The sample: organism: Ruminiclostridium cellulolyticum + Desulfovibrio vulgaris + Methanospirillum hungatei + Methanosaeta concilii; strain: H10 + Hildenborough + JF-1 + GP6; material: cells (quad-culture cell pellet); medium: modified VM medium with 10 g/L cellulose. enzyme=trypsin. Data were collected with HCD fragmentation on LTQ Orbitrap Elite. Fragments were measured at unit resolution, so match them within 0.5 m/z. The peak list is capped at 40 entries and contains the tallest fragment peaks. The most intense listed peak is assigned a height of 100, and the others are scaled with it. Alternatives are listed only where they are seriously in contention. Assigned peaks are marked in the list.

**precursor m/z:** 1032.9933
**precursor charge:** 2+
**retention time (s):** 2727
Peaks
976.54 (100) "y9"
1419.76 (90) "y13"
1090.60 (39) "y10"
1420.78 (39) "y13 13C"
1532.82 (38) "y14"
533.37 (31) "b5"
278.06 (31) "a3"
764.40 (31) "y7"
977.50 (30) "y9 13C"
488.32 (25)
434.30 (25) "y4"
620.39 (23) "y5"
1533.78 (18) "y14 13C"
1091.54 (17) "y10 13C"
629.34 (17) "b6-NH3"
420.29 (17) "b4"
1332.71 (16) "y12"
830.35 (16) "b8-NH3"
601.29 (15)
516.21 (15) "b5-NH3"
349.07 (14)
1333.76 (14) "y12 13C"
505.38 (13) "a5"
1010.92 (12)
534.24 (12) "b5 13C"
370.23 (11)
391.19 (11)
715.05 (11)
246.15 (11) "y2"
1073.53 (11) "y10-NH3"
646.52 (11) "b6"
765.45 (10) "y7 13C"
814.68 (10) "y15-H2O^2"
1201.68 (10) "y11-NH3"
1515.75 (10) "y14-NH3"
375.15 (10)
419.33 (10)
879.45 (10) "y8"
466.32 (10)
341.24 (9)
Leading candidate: AAYNLLSNQNPDGSWGMVK [very strong]
Formula: C90H137N25O29S
Monoisotopic mass: 2063.9735 Da
Mass error: -0.7 ppm
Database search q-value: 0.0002
Protein: Kelch repeat-containing protein (Ccel_1097, B8HZV6)
Location: 159-177
Taxon: Ruminiclostridium cellulolyticum
Neutral mass: 2063.972 Da
Order taken from the database: A1-N4, N8-Q9, G13-S14, G16-M17, V18-K19